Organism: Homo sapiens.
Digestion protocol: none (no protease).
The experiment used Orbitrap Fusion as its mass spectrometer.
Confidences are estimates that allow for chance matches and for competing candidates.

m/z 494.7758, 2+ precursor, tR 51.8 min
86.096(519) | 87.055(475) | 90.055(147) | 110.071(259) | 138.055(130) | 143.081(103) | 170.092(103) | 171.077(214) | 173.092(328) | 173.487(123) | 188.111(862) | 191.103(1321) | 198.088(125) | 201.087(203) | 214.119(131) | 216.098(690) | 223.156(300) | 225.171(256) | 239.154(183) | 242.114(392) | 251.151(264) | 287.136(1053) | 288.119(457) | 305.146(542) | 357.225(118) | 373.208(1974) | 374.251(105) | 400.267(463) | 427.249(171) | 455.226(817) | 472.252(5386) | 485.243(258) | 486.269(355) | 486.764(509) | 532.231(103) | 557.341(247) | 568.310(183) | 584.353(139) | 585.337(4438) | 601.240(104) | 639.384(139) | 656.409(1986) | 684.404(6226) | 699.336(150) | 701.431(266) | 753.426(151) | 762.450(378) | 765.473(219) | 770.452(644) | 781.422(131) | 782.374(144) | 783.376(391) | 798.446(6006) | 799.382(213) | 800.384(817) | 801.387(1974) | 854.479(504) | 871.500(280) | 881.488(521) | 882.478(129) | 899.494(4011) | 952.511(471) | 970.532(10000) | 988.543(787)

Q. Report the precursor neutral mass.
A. Subtract 1.00728 from the m/z and multiply the result by 2: 987.537 Da.

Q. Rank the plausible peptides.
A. RLSDLVNTA
Confidence in the match: very high, 99%
Lower-ranked matches: none close

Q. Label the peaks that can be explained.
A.
| m/z | ion |
|---|---|
| 86.096 | imm. L/I |
| 87.055 | imm. N |
| 90.055 | y1 |
| 173.092 | y2-H2O |
| 191.103 | y2 |
| 198.088 | int(NT-H2O) |
| 214.119 | int(VN) |
| 216.098 | int(NT) |
| 287.136 | y3-H2O |
| 288.119 | y3-NH3 |
| 305.146 | y3 |
| 357.225 | b3 |
| 455.226 | b4-NH3 |
| 472.252 | b4 |
| 557.341 | a5 |
| 568.310 | b5-NH3 |
| 585.337 | b5 |
| 656.409 | a6 |
| 684.404 | b6 |
| 770.452 | a7 |
| 781.422 | b7-NH3 |
| 798.446 | b7 |
| 871.500 | a8 |
| 881.488 | b8-H2O |
| 899.494 | b8 |
| 988.543 | p |

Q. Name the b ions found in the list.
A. b3, b4, b5, b6, b7 and b8.